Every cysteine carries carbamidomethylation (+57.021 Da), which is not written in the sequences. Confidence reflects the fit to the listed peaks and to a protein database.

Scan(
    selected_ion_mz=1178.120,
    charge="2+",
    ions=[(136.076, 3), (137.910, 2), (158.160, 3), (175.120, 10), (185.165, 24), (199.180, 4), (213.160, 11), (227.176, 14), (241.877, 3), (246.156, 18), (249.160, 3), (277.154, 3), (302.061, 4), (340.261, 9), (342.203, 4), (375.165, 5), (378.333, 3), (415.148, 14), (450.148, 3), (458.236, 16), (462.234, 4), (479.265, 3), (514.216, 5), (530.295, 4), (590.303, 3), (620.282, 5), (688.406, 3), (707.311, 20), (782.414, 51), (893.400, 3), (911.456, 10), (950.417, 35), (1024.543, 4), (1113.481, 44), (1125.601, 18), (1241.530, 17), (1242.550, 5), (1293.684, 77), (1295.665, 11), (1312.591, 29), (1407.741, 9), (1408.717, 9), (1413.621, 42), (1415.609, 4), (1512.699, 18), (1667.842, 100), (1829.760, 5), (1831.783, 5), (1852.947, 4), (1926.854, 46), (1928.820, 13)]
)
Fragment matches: [(175.120, "y1 +R"), (246.156, "y2 +A"), (458.236, "y4 +PD"), (782.414, "y7 +PVQ"), (911.456, "y8 +E"), (1024.543, "y9 +L"), (1125.601, "y10 +T"), (1293.684, "y12 +PA"), (1407.741, "y13 +N"), (1667.842, "y15 +PY"), (227.176, "b2 +LL"), (340.261, "b3 +L"), (688.406, "b6 +YGQ"), (590.303, "y11-NH3 2+"), (199.180, "a2"), (249.160, "LY-CO internal"), (277.154, "LY internal"), (375.165, "PYN internal"), (462.234, "LYGQ internal"), (136.076, "Imm-Y")]
Assignment: LLLYGQPYNPATLEPVQPDAR - 0.99
Modifications: none | Monoisotopic mass: 2354.2270 Da | Explained intensity: 48% | Bond coverage: 12 of 20 | Observed mass: 2354.225 Da

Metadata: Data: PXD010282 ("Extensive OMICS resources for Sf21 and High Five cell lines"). The study's record names Spodoptera frugiperda and Trichoplusia ni. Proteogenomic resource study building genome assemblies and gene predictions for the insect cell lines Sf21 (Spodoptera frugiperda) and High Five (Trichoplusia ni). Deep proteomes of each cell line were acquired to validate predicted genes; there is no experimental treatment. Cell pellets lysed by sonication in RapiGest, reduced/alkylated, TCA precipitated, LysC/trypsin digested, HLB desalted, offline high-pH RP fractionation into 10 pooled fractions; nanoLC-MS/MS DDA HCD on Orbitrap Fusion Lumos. Experimental condition: strain: High Five; material: cells; extract: tryptic peptides, high pH reversed-phase prefractionated; method: MaxQuant Andromeda peak list, HCD FTMS. Protease for the digest: trypsin. Multiply charged fragments may be listed at their singly charged m/z, since the data were charge-deconvoluted.